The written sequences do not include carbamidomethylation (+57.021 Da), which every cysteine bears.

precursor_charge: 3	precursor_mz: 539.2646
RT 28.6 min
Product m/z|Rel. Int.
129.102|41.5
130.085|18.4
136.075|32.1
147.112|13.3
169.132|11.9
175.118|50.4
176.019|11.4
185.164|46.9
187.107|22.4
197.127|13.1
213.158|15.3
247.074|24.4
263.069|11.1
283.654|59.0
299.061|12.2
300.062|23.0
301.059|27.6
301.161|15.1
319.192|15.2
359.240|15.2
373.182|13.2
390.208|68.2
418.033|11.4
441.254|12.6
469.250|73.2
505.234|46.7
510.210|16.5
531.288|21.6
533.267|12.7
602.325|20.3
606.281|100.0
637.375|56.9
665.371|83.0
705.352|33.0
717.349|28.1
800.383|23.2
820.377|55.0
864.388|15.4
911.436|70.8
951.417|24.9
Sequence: GSRPAPVMDVTDQSR (0.99)
Elemental formula: C65H110N22O24S
Theoretical neutral mass: 1614.7784 Da
Share of listed intensity explained: 64%
Protein's organism: Nitrospira moscoviensis
Neutral mass: 1614.772 Da
Labelled peaks: 169.132 (internal PV-CO), 175.118 (y1), 197.127 (internal PV), 247.074 (internal MD), 283.654 (b6++), 301.161 (b3), 373.182 (y3-NH3), 390.208 (y3), 441.254 (a5), 469.250 (b5), 505.234 (y4), 606.281 (y5), 637.375 (a7), 665.371 (b7), 705.352 (y6), 820.377 (y7), 911.436 (b9), 951.417 (y8)
Likely co-fragmented peptide: LVM(ox)DAGDIAR, 2+, precursor 538.77. Ions: 213.158 (b2), 359.240 (y3), 531.288 (y5), 602.325 (y6), 717.349 (y7), 864.388 (y8)

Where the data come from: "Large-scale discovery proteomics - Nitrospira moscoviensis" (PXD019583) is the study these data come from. The sample derives from Nitrospira moscoviensis. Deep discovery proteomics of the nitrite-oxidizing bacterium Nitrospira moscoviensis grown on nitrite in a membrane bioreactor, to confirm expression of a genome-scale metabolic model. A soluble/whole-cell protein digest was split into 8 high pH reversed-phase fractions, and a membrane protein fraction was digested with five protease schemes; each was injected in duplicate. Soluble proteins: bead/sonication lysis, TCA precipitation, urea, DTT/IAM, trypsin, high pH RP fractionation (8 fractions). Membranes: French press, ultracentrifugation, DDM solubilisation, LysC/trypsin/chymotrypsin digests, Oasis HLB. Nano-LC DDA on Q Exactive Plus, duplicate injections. The peptides result from digestion with trypsin.